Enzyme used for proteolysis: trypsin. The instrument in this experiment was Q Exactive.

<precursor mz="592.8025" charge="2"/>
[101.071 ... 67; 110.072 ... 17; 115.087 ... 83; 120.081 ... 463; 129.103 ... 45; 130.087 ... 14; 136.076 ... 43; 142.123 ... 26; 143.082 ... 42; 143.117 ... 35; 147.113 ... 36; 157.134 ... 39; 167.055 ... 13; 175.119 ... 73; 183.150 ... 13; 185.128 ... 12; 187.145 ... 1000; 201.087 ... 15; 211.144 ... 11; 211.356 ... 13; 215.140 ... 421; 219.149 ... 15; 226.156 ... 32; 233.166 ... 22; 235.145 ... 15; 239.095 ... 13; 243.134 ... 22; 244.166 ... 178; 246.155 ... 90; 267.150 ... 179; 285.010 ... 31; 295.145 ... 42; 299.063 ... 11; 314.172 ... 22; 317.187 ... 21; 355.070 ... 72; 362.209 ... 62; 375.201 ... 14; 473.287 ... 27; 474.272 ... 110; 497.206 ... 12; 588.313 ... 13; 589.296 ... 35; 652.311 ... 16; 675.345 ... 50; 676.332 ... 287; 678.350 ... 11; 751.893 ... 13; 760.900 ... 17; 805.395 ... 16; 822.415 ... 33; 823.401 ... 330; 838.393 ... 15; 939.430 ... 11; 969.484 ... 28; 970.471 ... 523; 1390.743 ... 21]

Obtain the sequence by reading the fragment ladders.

Converting the precursor at m/z 592.8025 (2+) to neutral mass gives 1183.590 Da.

y ions: C-terminus first, starting mass water plus a proton (19.018):
y1 175.119: +156.101 = R
y2 246.155: +71.036 = A
y3 375.201: +129.046 = maybe E
y4 474.272: +99.071 = V
y5 589.296: +115.024 = D
y6 676.332: +87.036 = S
y7 823.401: +147.069 = F
y8 970.471: +147.070 = F
What remains between the final y ion and the whole peptide (MH+)? 214.13 = a gap that fits L/I + T (order open)

We read the b series from the N-terminus, starting from a proton (1.007):
b2 215.140: +214.133 = a gap that fits L/I + T (order open)
b3 362.209: +147.069 = F
b(n) 939.430: +577.221 = a stretch of undetermined residues
What is left from the last b ion to MH+ less water: 227.16 = a gap that fits A + R, or K + V (order open)

Sequence with mass gaps: [gap 214.133]FFSDV[gap 129.046]AR.

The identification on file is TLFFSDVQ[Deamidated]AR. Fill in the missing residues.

Gap 214.133 -> TL (214.132)
Gap 129.046 -> Q[Deamidated] (129.043)
Peptide mass: 1183.587 Da (calculated).

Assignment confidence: 99%
Fragment assignments: 187.145 [a2], 970.471 [y8], 120.081 [imm F], 215.140 [b2], 823.401 [y7], 676.332 [y6], 474.272 [y4], 246.155 [y2], 175.119 [y1], 362.209 [b3], 295.145 [y5^2], 589.296 [y5], 805.395 [y7-H2O], 201.087 [internal Q[Deamidated]A], 375.201 [y3], 497.206 [internal FFSD], 939.430 [b8]